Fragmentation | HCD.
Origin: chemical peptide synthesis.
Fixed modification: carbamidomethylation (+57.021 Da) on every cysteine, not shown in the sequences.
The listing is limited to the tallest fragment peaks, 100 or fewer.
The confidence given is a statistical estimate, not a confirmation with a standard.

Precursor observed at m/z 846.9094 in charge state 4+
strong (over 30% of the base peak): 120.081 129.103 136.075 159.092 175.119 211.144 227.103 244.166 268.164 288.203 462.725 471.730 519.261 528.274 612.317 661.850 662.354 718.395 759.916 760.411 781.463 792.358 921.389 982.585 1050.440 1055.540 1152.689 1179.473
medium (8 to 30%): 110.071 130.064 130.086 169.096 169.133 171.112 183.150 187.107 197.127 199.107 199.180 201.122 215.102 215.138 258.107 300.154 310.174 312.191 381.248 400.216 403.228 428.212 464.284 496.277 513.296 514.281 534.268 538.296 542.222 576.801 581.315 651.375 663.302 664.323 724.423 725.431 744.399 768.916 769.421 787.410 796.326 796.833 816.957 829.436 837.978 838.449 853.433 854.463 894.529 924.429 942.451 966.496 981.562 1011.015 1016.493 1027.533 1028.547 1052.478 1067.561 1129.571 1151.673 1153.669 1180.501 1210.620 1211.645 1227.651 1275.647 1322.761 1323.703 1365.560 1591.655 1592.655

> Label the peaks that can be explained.
175.119,y1 +R
288.203,y2 +L
403.228,y3 +D
534.268,y4 +M
663.302,y5 +E
792.358,y6 +E
921.389,y7 +E
1050.440,y8 +E
1179.473,y9 +E
1365.560,y10 +W
1591.655,y12 +PE
796.326,y12++
428.212,b8++
942.451,b9 +S
471.730,b9++
1055.540,b10 +L
528.274,b10++
576.801,b11++ +P
612.317,b12++ +A
661.850,b13++ +V
718.395,b14++ +L
768.916,b15++ +T
924.429,b9-H2O
462.725,b9-H2O++
519.261,b10-H2O++
759.916,b15-H2O++
760.411,b15-NH3++
816.957,b16-NH3++
169.096,PA internal
171.112,AV internal
183.150,LP-CO internal
197.127,LT-H2O internal
199.107,PE-CO internal
201.122,SL internal
211.144,LP internal
215.138,LT internal
227.103,PE internal
268.164,PAV internal
381.248,LPAV internal
542.222,PEWE internal
110.071,H immonium
120.081,F immonium
159.092,W immonium
662.354,b13++ M+1
769.421,b15++ M+1
796.833,y12++ M+1
1592.655,y12 M+1

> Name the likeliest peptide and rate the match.
FARHASANSLPAVLTLGSPEWEEEEEMDLR
Conf.: 0.99
Other possibilities: none found